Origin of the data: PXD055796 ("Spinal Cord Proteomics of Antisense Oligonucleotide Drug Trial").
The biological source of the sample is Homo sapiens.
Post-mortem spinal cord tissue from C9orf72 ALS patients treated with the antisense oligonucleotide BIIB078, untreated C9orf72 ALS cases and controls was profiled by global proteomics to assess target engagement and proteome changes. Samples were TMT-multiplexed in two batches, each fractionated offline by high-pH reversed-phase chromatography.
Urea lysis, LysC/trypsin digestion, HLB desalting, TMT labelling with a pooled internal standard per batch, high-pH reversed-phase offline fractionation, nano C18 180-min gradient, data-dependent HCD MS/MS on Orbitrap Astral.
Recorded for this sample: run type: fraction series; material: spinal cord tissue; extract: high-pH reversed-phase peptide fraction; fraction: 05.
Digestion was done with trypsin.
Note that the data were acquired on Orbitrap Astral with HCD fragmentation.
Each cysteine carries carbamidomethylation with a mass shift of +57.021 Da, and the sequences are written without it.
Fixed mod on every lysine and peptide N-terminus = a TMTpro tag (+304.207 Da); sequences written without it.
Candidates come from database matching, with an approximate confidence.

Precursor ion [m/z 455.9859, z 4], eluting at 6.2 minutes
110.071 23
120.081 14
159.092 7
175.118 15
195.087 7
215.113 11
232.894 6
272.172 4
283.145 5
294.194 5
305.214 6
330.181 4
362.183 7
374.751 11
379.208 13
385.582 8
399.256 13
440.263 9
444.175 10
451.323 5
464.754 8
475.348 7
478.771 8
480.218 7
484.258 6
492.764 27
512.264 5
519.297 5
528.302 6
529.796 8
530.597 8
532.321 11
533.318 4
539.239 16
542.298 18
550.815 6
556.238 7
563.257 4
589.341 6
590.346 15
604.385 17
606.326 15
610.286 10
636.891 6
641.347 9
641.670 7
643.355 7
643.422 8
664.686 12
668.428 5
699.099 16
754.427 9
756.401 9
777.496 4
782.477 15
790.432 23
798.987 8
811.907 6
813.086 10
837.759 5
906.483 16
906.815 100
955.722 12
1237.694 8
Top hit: LWADHGVQACFGR [confident]
Modifications: only the fixed ones | Chemical formula: C75[13C]7H122N22[15N]2O21S | Cleavages seen: 8 of 12 | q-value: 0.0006 | Source protein: Guanine nucleotide-binding protein G(i) subunit alpha-2 (GNAI2, P04899) | Location: 131-143 | Protein's organism: Homo sapiens | Measured neutral mass: 1819.914 Da | Stretches of unproven order: L1-W2, A3-D4, H5-G6, F11-G12
Fragment annotation: 110.071 = Imm-H, 120.081 = Imm-F, 159.092 = Imm-W, 175.118 = y1, 215.113 = y2-NH3, 305.214 = cleaved tag, 362.183 = y3-NH3, 379.208 = y3, 492.764 = b6++, 539.239 = y4, 542.298 = b7++, 604.385 = b2, 606.326 = b8++, 790.432 = b4